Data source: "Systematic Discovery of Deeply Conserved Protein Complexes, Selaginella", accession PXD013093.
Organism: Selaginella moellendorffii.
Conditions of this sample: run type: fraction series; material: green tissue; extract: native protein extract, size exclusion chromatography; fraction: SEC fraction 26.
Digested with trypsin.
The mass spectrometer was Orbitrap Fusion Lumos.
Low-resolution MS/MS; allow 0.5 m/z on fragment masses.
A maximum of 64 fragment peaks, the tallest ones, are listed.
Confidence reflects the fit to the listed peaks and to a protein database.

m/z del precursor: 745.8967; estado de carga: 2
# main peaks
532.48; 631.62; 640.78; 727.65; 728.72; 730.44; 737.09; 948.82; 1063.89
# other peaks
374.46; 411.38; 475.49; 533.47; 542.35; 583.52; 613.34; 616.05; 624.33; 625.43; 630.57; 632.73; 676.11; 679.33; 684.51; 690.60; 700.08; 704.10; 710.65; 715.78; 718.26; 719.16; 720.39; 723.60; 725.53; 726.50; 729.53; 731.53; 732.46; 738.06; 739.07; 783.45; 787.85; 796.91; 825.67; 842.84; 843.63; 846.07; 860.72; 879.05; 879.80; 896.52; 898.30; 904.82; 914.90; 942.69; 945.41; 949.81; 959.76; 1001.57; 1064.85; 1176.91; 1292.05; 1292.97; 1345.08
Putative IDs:
  QADIDGFLVGGASLK	almost certain, 99%
PTMs: none
Molecular formula: C66H107N17O22
Monoisotopic mass: 1489.7777 Da
Error: +0.8 ppm
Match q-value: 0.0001
Ions assigned: b4-NH3 411.38, y5 475.49, y6 532.48, y6 M+1 533.47, b6-NH3 583.52, y7 631.62, y7 M+1 632.73, y8-NH3 727.65, b7-NH3 730.44, b7-NH3 M+1 731.53, precursor-H2O 2+ 737.09, b8-NH3 843.63, b8 860.72, b9-NH3 942.69, y10 948.82, y10 M+1 949.81, b9 959.76, y11 1063.89, y11 M+1 1064.85, y12 1176.91, y13 1292.05, y13 M+1 1292.97